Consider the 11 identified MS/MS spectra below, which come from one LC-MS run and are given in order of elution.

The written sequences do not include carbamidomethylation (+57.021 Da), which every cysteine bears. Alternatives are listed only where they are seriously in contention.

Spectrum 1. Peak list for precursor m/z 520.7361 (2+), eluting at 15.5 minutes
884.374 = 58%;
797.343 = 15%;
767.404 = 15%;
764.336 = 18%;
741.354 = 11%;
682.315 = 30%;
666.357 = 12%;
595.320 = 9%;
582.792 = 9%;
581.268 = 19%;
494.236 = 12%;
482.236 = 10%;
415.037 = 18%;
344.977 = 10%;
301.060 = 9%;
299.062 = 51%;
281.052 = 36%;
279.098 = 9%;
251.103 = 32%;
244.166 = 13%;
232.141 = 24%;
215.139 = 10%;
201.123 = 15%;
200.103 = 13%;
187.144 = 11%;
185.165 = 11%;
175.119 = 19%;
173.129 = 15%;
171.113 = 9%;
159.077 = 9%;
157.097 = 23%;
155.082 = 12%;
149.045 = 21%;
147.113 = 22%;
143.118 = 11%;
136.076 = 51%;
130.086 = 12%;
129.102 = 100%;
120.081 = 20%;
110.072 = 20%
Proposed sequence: GVSDTSFDGR
P(correct): 99%
Competing matches: none close
Identified fragments: 120.081: F immonium, 129.102: a_2, 157.097: b_2, 175.119: y_1, 232.141: y_2, 494.236: y_4, 581.268: y_5, 682.315: y_6, 797.343: y_7, 884.374: y_8
Looks chimeric with: GAAATALYGSR [z=2] - 200.103: b_3, 482.236: y_4, 595.320: y_5, 666.357: y_6, 767.404: y_7

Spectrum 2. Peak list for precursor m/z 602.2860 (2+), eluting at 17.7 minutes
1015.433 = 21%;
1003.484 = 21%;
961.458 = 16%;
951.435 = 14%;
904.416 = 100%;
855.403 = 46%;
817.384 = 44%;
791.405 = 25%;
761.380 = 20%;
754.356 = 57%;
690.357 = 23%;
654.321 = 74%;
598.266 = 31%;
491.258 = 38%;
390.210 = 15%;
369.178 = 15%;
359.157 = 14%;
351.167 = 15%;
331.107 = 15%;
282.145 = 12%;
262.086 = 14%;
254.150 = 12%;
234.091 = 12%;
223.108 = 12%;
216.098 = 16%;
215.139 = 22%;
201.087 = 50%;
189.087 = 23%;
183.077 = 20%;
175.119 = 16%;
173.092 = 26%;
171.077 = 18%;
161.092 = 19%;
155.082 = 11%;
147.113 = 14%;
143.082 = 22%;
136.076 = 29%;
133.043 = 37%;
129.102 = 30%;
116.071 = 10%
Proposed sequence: EAVSYYTTGGR
P(correct): 99%
Competing matches: none close
Identified fragments: 136.076: Y immonium, 173.092: a_2, 175.119: y_1, 183.077: b_2-H2O, 201.087: b_2, 216.098: int. TGG, 282.145: b_3-H2O, 369.178: b_4-H2O, 390.210: y_4, 491.258: y_5, 654.321: y_6, 817.384: y_7, 904.416: y_8, 1003.484: y_9
Looks chimeric with: STCTGVEM[+15.9949]FR [z=2] - 189.087: b_2, 598.266: y_4, 754.356: y_6, 855.403: y_7, 1015.433: y_8

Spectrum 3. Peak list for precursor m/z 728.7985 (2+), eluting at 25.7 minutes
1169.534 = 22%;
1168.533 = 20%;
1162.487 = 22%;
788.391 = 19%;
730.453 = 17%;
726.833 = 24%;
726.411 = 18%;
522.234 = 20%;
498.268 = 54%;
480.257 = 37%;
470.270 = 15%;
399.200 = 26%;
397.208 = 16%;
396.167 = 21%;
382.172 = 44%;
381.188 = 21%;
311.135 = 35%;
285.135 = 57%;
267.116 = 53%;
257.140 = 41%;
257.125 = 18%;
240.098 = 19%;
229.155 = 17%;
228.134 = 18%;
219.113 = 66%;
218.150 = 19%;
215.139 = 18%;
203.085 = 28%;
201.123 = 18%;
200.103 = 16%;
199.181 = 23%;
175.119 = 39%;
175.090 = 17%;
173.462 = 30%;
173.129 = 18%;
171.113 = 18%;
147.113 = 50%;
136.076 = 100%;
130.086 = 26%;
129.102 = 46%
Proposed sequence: YMMDNNYQYSK
P(correct): 90%
Competing matches: none close
Identified fragments: 129.102: y_1-H2O, 130.086: y_1-NH3, 136.076: Y immonium, 147.113: y_1, 267.116: a_2, 397.208: y_3, 1162.487: y_9

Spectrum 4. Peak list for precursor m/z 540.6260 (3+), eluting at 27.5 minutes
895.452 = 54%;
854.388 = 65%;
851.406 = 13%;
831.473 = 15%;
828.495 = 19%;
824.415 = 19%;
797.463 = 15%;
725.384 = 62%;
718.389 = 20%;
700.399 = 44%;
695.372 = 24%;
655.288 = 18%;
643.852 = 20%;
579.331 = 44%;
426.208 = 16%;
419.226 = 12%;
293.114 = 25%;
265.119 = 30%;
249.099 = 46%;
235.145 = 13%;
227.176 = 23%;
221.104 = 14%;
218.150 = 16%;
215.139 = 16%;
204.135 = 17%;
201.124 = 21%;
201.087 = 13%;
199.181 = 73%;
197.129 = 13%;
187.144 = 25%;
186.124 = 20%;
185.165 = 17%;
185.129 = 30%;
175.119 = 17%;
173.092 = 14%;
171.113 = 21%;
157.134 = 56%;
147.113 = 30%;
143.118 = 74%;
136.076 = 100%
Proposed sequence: AVYESEIKPNLTAGK
P(correct): 99%
Competing matches: none close
Identified fragments: 136.076: Y immonium, 143.118: a_2, 147.113: y_1, 171.113: b_2, 186.124: y_2-H2O, 204.135: y_2, 579.331: y_11^2, 643.852: y_12^2, 700.399: y_7, 725.384: y_13^2, 828.495: y_8

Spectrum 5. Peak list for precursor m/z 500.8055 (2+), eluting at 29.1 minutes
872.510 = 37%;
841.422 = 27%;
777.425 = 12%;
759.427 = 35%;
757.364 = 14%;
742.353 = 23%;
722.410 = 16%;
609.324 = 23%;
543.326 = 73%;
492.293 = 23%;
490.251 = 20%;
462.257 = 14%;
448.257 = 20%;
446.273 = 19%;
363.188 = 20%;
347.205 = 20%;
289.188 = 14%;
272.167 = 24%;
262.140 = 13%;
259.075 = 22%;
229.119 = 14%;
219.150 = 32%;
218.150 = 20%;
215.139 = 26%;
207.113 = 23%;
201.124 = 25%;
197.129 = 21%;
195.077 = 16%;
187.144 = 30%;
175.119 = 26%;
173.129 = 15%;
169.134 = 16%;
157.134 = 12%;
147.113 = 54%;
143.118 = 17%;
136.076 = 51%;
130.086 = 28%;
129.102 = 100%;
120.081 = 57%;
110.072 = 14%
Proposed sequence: KLEDLLAAK
P(correct): 99%
Competing matches: none close
Identified fragments: 129.102: y_1-H2O, 130.086: y_1-NH3, 147.113: y_1, 201.124: y_2-NH3, 218.150: y_2, 289.188: y_3, 492.293: parent-NH3^2, 759.427: y_7, 872.510: y_8

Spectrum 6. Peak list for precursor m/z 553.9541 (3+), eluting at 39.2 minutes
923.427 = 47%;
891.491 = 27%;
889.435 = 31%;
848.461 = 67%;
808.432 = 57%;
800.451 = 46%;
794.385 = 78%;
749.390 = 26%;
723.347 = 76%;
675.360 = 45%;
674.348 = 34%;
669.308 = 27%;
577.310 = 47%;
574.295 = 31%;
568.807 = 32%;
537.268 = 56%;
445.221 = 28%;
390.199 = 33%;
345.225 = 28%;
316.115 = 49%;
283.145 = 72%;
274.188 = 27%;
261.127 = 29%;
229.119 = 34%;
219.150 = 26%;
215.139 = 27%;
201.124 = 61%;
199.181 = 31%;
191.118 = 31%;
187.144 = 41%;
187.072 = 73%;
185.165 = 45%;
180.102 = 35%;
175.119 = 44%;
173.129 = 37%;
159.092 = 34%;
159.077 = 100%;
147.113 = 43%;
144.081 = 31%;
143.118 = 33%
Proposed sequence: YFNVAGAHPSGLIGEK
P(correct): 90%
Competing matches: none close
Identified fragments: 147.113: y_1, 283.145: a_2, 568.807: y_12^2, 675.360: y_14^2, 723.347: b_7, 800.451: y_8

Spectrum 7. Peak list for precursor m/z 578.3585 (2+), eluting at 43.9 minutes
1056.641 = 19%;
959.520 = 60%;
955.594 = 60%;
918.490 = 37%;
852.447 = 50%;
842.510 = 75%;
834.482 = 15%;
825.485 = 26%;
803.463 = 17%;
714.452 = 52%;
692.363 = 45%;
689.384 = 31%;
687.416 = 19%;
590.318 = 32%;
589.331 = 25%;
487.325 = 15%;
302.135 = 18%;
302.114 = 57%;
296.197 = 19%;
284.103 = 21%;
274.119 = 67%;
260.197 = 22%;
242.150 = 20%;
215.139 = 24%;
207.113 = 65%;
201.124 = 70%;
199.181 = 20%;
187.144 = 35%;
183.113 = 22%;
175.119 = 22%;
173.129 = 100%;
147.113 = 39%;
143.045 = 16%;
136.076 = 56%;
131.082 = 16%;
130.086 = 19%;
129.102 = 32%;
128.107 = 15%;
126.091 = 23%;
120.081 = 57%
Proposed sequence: VTIQNLQVLK
P(correct): 99%
Competing matches: none close
Identified fragments: 129.102: y_1-H2O, 130.086: y_1-NH3, 147.113: y_1, 173.129: a_2, 183.113: b_2-H2O, 201.124: b_2, 260.197: y_2, 296.197: b_3-H2O, 487.325: y_4, 714.452: y_6, 825.485: y_7-NH3, 842.510: y_7, 955.594: y_8, 1056.641: y_9

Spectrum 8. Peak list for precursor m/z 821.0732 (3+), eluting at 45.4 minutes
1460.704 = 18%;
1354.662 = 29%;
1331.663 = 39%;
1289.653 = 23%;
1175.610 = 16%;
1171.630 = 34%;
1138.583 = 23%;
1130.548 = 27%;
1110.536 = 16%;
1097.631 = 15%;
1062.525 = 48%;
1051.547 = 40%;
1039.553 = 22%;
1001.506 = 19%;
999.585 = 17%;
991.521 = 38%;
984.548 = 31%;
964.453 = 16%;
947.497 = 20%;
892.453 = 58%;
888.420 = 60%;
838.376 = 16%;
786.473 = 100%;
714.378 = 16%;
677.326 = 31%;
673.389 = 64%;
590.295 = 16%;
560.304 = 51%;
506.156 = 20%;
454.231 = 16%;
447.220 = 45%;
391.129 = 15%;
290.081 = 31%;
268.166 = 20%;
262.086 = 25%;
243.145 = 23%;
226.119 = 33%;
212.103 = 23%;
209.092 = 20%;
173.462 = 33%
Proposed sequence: NKPSYSPNIECGDNVIIINADK
P(correct): 99%
Competing matches: none close
Identified fragments: 212.103: int. PN, 226.119: b_2-NH3, 243.145: b_2, 262.086: int. EC-CO, 290.081: int. EC, 447.220: y_4, 454.231: int. PNIE, 560.304: y_5, 590.295: b_5, 673.389: y_6, 677.326: b_6, 786.473: y_7, 838.376: b_15^2, 888.420: b_8, 999.585: y_9, 1001.506: b_9, 1130.548: b_10, 1171.630: y_11, 1331.663: y_12, 1460.704: y_13

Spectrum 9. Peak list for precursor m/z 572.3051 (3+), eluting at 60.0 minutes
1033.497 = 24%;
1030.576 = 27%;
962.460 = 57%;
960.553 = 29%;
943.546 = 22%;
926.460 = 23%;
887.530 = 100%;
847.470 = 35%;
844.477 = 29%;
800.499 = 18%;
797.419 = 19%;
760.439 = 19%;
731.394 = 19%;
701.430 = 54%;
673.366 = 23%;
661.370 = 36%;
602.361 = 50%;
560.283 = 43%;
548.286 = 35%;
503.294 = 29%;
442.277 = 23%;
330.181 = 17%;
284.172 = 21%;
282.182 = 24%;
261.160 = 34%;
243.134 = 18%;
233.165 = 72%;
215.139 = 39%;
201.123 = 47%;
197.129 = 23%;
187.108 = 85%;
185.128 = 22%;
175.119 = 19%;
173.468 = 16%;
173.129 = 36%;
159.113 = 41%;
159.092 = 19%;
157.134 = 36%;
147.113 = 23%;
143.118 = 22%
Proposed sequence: ELLKDSLDQIFEHK
P(correct): 90%
Competing matches: none close
Identified fragments: 147.113: y_1, 215.139: a_2, 243.134: b_2, 284.172: y_2, 560.283: y_4, 673.366: y_5

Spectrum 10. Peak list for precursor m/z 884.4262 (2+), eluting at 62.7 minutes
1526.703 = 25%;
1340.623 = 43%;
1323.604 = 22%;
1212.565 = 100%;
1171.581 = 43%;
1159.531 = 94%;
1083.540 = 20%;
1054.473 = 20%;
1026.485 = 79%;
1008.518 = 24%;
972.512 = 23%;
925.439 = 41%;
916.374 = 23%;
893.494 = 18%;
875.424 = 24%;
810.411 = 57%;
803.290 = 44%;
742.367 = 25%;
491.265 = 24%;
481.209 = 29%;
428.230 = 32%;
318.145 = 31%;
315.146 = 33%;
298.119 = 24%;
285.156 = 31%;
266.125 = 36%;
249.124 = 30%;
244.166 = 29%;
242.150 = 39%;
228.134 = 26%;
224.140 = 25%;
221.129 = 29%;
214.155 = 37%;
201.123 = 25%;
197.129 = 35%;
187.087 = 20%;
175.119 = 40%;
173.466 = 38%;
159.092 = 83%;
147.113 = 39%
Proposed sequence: QLWQWTDGSTNLYR
P(correct): 99%
Competing matches: none close
Identified fragments: 159.092: W immonium, 175.119: y_1, 214.155: a_2, 224.140: b_2-H2O, 228.134: int. NL, 242.150: b_2, 315.146: int. WQ, 428.230: b_3, 742.367: b_5, 810.411: y_7, 875.424: parent-H2O^2, 925.439: y_8, 1026.485: y_9, 1212.565: y_10, 1323.604: y_11-NH3, 1340.623: y_11, 1526.703: y_12
Looks chimeric with: LGNPSQYDAFAINMVK [z=2] - 147.113: y_1, 285.156: b_3, 491.265: y_4, 893.494: y_8, 1008.518: y_9, 1171.581: y_10

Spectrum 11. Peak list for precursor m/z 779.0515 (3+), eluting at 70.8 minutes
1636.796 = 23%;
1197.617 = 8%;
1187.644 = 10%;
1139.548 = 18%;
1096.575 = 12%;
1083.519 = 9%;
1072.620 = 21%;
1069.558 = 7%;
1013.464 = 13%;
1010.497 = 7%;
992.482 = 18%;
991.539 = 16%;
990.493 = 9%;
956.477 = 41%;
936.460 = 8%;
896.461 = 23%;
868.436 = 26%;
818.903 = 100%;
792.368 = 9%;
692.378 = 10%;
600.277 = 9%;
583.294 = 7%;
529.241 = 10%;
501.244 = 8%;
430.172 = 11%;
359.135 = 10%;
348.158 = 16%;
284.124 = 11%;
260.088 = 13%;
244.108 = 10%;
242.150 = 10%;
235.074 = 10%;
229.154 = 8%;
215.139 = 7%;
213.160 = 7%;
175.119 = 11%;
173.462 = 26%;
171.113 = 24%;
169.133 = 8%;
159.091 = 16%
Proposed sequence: AVADGWVPGETLFSIEEACKR
P(correct): 90%
Competing matches: none close
Identified fragments: 159.091: W immonium, 171.113: b_2, 175.119: y_1, 215.139: int. TL, 242.150: b_3, 244.108: int. GW, 284.124: int. PGE, 359.135: int. DGW, 430.172: int. ADGW, 600.277: b_6, 792.368: y_6, 818.903: y_14^2, 868.436: y_15^2, 992.482: y_8, 1139.548: y_9, 1636.796: y_14

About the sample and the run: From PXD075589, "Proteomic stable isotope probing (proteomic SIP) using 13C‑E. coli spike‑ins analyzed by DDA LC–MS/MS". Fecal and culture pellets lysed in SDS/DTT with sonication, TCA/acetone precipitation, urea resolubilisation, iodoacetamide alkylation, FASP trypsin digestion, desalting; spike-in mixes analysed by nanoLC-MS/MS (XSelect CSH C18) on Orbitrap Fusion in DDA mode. Conditions of this sample: organism: mouse gut microbiome with Escherichia coli spike-in; material: feces peptides spiked with E. coli peptides; treatment: 13C-labeled E. coli peptide spike-in; dose: 2 atom% 13C. The digestion used trypsin. Spectra from Orbitrap Fusion, fragmentation method HCD.